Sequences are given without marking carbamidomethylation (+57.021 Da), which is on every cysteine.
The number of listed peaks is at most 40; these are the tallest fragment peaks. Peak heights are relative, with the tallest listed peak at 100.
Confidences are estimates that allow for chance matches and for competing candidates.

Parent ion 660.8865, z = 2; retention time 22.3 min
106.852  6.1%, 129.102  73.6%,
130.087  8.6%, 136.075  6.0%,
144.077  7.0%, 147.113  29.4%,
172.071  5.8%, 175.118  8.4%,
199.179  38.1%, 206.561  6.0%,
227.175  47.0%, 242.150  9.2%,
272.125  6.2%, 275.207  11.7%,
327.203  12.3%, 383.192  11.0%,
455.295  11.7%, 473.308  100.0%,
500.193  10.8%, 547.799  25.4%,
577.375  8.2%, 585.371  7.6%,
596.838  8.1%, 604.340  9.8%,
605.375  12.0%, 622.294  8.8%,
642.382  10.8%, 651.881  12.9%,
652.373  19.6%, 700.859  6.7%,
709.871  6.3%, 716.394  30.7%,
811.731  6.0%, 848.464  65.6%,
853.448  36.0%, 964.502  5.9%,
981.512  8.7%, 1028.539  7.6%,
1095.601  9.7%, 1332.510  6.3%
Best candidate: LLLQHGADPTKK [secure]
Modified residues: none; Calculated monoisotopic mass: 1319.7561 Da; Precursor error: +1.7 ppm; Explained intensity: 79%; Backbone bonds with an ion: 8 of 11; Source protein: Poly [ADP-ribose] polymerase tankyrase-2 (TNKS2, Q9H2K2); Species: Homo sapiens
Annotated peaks: 473.308 = y4; 129.102 = y1-H2O; 848.464 = b8; 227.175 = b2; 199.179 = a2; 853.448 = y8; 716.394 = y7; 147.113 = y1; 547.799 = y10(2+); 652.373 = precursor-NH3(2+); 651.881 = precursor-H2O(2+); 327.203 = int PTK; 605.375 = b5; 455.295 = y4-H2O; 275.207 = y2; 604.340 = y11(2+); 242.150 = int LQ; 981.512 = y9; 130.087 = y1-NH3; 1028.539 = b10-H2O

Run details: Species: Homo sapiens. The sample: strain: HEK293T; medium: DMEM with 10% fetal calf serum and 2 mM glutamine; method: Q Exactive, HCD, label-free. The peptides come from proteins digested with trypsin. Fragmentation | HCD.